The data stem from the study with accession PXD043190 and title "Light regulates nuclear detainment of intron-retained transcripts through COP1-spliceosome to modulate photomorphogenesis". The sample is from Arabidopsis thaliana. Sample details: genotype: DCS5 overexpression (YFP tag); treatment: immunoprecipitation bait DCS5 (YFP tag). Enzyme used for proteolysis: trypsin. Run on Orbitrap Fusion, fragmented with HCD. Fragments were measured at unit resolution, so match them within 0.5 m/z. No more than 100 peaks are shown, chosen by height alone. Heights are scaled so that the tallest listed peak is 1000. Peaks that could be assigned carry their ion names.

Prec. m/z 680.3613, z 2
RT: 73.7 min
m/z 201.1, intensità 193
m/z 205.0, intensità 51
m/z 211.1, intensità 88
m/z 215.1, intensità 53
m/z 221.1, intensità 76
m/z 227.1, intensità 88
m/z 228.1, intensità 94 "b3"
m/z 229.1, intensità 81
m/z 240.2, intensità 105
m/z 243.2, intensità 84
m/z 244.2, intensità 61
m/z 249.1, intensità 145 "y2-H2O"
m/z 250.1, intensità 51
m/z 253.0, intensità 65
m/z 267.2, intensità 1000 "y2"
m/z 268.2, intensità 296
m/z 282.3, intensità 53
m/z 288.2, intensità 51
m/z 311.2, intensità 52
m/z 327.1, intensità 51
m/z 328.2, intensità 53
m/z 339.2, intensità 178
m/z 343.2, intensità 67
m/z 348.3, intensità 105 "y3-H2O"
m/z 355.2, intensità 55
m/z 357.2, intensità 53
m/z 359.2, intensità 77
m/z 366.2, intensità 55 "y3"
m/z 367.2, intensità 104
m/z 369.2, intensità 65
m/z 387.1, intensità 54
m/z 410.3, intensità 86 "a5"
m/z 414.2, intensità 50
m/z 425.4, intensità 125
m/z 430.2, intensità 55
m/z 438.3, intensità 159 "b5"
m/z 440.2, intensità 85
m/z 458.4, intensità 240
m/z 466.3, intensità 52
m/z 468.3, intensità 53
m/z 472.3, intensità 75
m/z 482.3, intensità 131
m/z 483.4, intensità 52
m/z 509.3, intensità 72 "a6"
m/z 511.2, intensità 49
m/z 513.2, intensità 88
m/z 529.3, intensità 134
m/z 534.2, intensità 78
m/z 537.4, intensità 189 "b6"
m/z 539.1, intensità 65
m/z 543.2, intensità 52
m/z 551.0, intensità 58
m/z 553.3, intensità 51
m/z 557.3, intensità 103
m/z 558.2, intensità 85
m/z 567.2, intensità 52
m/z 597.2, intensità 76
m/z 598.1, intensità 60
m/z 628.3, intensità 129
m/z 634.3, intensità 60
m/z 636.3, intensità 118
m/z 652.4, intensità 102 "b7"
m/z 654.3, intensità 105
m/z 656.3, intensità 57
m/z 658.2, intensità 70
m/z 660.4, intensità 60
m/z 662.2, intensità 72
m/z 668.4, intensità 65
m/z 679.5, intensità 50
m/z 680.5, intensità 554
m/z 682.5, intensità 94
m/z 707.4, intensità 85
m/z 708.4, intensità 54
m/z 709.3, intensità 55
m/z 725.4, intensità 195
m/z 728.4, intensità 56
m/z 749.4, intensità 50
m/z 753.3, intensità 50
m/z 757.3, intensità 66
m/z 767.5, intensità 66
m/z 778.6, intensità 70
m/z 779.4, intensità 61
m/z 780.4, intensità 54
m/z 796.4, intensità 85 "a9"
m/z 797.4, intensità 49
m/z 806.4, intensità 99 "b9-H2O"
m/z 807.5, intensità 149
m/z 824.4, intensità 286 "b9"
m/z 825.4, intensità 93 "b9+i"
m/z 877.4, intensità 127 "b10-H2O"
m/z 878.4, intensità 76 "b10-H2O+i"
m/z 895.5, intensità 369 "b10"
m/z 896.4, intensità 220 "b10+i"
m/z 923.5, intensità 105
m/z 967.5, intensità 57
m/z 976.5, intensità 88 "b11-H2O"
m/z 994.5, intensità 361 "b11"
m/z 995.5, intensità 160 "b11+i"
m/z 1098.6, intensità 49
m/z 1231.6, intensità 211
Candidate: AVGPIVDGDAVVTF
Est. probability: 0.99
Competing matches: nothing close
Modifications: none
Precursor error: -0.1 ppm
Bond coverage: 8 of 13
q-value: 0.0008
Termini: one end was not made by the enzyme
Order taken from the database: A1-G3, P4-I5, G8-D9, T13-F14